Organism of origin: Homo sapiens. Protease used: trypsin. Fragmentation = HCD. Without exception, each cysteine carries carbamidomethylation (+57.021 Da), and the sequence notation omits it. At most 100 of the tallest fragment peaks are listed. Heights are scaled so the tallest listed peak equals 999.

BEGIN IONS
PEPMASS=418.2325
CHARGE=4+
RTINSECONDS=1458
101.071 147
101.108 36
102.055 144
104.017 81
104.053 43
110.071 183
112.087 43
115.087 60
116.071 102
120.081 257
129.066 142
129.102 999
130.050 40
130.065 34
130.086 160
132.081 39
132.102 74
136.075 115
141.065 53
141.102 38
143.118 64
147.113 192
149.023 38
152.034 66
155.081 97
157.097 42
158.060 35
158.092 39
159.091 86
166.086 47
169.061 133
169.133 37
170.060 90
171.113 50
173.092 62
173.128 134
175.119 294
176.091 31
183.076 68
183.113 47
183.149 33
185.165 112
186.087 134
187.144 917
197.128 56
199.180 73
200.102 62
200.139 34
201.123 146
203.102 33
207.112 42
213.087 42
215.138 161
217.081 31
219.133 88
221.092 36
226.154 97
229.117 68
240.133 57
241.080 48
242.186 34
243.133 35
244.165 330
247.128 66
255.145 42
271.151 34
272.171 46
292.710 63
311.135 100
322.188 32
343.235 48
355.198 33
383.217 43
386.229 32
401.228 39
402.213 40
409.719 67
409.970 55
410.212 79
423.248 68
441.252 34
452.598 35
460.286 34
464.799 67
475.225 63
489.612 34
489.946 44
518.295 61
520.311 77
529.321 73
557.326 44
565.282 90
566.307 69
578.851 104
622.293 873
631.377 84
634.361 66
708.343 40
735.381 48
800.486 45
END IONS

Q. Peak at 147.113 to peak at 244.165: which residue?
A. The interval measures 97.052 and matches proline (P), residue mass 97.053.

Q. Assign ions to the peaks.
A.
| m/z | ion |
|---|---|
| 129.102 | y1-H2O |
| 244.165 | y2 |
| 147.113 | y1 |
| 130.086 | y1-NH3 |
| 101.071 | Q immonium |
| 102.055 | E immonium |
| 186.087 | b2 |
| 169.061 | b2-NH3 |
| 578.851 | y10²⁺ |
| 226.154 | y2-H2O |
| 520.311 | y9-H2O²⁺ |
| 529.321 | y9²⁺ |
| 464.799 | y8²⁺ |
| 634.361 | y11-NH3²⁺ |
| 292.710 | y5²⁺ |
| 343.235 | y3 |
| 800.486 | y7 |
| 158.092 | a2 |
| 101.108 | K immonium |
| 452.598 | y12³⁺ |
| 386.229 | y10³⁺ |

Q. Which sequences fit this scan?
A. GQEAQVEKSELKVPK
Confidence: very high, 99%
Could also be: none

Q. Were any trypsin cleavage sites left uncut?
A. The sequence shows 2: after K8 and K12.

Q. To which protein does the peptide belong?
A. Testis-expressed basic protein 1 (TSBP1, Q5SRN2), residues 408 to 422.